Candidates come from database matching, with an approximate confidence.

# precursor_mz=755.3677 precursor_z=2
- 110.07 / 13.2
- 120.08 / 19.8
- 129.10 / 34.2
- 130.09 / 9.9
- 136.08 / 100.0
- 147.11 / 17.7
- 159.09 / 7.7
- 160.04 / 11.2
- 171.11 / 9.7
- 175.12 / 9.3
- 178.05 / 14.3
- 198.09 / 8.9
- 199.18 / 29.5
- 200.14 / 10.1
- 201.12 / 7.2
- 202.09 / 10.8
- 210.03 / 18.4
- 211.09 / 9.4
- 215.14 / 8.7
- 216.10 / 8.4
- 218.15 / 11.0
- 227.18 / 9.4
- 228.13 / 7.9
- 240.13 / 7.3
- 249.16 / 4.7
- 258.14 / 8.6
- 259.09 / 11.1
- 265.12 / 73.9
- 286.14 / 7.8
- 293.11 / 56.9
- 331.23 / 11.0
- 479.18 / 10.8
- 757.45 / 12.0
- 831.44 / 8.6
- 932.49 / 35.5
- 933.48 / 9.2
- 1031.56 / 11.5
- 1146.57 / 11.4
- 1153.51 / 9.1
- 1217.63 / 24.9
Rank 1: YEADVTEEELLAK - 0.99
Modifications: none; Molecular formula: C66H104N14O26; Calculated monoisotopic mass: 1508.7246 Da; Intensity explained: 70%; Cleavages seen: 8 of 12; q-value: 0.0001; Measured neutral mass: 1508.721 Da
Fragment ions:
imm Y: 136.08
a(2): 265.12
b(2): 293.11
y(8): 932.49
y(1)-18: 129.10
internal LL-28: 199.18
y(11): 1217.63
y(1): 147.11
y(9): 1031.56
y(10): 1146.57
internal EE: 259.09
y(2): 218.15
y(3): 331.23
b(4): 479.18
y(2)-18: 200.14
y(1)-17: 130.09
internal LL: 227.18
y(7): 831.44
internal ADV: 286.14
y(2)-17: 201.12

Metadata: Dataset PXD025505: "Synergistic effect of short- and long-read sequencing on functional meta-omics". Experimental condition: organism: human gut metagenome; material: feces; clinical group: healthy; extract: protein fraction from sequential DNA/RNA/protein extraction, in-gel tryptic digest. Enzyme: trypsin. The instrument in this experiment was Q Exactive HF.